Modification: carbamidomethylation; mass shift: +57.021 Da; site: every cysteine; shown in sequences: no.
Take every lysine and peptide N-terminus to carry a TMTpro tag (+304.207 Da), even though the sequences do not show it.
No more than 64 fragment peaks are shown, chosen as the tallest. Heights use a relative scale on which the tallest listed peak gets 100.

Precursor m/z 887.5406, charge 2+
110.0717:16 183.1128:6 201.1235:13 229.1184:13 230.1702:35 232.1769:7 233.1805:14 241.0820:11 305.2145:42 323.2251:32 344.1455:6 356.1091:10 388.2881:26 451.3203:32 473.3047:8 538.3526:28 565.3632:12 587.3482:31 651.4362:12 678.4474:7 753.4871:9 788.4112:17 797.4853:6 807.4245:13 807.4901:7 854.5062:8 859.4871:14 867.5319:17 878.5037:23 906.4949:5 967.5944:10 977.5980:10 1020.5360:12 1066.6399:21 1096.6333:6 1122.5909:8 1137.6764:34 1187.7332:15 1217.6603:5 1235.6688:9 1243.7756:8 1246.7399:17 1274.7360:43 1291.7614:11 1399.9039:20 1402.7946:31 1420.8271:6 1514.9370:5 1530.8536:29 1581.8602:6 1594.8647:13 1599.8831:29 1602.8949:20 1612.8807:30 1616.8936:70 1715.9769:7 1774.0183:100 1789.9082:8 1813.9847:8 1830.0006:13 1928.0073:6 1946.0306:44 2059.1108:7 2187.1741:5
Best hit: PANPLGIEINK (probable)
Molecular formula: C68[13C]14H138N16[15N]4O22; Intensity explained: 17%; Bonds covered: 8 of 10; Species: Python bivittatus; Observed mass: 1773.067 Da
Peak assignments: intact tag 305.2145, y1 451.3203, b2 473.3047, y2 565.3632, b3 587.3482, y3 678.4474, b5 797.4853, y4 807.4901, b6 854.5062, b7 967.5944, y6 977.5980, b8 1096.6333, y8 1187.7332

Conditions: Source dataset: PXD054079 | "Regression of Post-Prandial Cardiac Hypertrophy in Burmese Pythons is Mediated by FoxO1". The sample material stems from Python bivittatus. Recorded for this sample: material: heart ventricle tissue; mixed: pooled feeding timepoints (TMT multiplex). The protein sample was treated with trypsin for digestion. The measurements were made on Q Exactive HF-X. Peaks come from MaxQuant's processed lists, in which most multiply charged fragments are given as 1+.